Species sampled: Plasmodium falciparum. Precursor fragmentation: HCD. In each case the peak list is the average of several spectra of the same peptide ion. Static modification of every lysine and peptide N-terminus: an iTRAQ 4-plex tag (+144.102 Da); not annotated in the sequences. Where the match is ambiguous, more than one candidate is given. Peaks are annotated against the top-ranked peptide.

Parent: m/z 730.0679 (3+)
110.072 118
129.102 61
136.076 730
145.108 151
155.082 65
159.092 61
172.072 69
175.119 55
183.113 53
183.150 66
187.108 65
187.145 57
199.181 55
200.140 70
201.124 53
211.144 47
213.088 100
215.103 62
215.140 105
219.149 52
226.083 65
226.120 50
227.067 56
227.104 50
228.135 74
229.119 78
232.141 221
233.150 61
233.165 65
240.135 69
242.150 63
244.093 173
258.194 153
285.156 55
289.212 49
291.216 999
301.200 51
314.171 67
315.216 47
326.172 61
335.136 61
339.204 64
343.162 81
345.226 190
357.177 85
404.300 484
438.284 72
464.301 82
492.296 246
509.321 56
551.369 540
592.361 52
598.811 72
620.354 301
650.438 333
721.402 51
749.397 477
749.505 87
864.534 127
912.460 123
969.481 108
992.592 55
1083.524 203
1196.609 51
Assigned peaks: y(1) at 291.216; y(2) at 404.300; y(3) at 551.369; y(4) at 650.438; y(5) at 749.505; y(6) at 864.534; y(7) at 992.592; b(1) at 232.141; b(2) at 345.226; b(3) at 492.296; b(4) at 620.354; b(5) at 749.397; b(6) at 912.460; b(7) at 969.481; b(8) at 1083.524; b(9) at 1196.609; a(3) at 464.301; a(4) at 592.361; a(5) at 721.402; internal-GN at 172.072; internal-DV-CO at 187.108; internal-NI-CO at 200.140; internal-DV at 215.103; internal-NI at 228.135; internal-IQ at 242.150; internal-QD at 244.093; internal-GNI at 285.156; internal-DVV at 314.171; internal-YGN at 335.136; internal-QDV at 343.162; internal-IQD at 357.177; Imm-Y at 136.076; tag ion at 145.108
Plausible peptides:
- SIFQEYGNIQDVVFIK, 99%
Chemical formula: C97[13C]6H158N22[15N]2O28 | Explained intensity: 76% | Bonds covered: 15 of 15 | Order not fixed by the main ion series: none